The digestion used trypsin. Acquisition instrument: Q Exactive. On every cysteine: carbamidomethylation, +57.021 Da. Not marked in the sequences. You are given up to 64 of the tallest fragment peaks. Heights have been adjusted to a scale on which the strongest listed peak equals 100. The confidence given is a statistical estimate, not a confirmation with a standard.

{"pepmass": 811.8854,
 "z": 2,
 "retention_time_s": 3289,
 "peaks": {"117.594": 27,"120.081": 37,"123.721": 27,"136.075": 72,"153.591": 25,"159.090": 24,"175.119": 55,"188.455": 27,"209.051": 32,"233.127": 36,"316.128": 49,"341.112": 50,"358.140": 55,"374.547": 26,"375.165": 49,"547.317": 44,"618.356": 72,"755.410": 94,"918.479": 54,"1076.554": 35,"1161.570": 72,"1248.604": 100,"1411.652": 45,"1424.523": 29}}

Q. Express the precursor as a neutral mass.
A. Using (m/z − 1.00728) × 2, the mass is 1621.756 Da.

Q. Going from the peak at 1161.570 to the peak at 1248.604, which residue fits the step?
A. It works out to 87.034, which fits serine (S) (residue mass 87.032).

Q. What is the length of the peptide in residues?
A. Its length is 14 residues.

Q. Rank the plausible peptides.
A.
* NPYSGWYHAATTVR | 0.99

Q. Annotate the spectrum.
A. 136.075 = immonium Y; 159.090 = immonium W; 175.119 = y1; 358.140 = b3-NH3; 375.165 = b3; 547.317 = y5; 618.356 = y6; 755.410 = y7; 918.479 = y8; 1161.570 = y10; 1248.604 = y11; 1411.652 = y12